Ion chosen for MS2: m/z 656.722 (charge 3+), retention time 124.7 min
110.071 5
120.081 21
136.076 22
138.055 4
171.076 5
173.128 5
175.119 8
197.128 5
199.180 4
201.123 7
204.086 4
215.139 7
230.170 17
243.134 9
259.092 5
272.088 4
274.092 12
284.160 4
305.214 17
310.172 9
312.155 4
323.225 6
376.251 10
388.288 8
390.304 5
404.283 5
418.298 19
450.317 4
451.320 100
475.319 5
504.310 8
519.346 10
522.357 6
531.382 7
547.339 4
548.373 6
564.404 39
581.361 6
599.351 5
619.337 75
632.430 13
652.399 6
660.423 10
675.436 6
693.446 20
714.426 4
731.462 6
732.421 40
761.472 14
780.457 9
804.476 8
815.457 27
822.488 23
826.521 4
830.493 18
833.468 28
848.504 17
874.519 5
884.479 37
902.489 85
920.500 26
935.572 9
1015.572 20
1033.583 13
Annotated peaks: 451.32 is y1 | 564.40 is y2 | 693.45 is y3 | 822.49 is y4 | 935.57 is y5 | 376.25 is b1 | 504.31 is b2 | 619.34 is b3 | 732.42 is b4 | 833.47 is b5 | 920.50 is b6 | 1033.58 is b7 | 675.44 is y3-H2O | 804.48 is y4-H2O | 815.46 is b5-H2O | 902.49 is b6-H2O | 1015.57 is b7-H2O | 173.13 is int(SL-CO) | 197.13 is int(LT-H2O) | 201.12 is int(SL) | 215.14 is int(LT) | 243.13 is int(LE) | 259.09 is int(EE) | 305.21 is whole tag
Possible peptides:
- (+304.21)-AQDLTSLLEELK(+304.21) (0.99)
Mods: a TMTpro tag on the N-terminus and a TMTpro tag on K12
Bonds covered: 11 of 11
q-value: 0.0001
Organism: Mus musculus
Precursor neutral mass: 1967.144 Da
Order taken from the database: none

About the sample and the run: The sample was sourced from Mus musculus. Conditions of this sample: material: chondrocytes; extract: total protein (unenriched); fraction: 08. Enzymatic digestion was performed using trypsin. Data acquired on Orbitrap Fusion Lumos.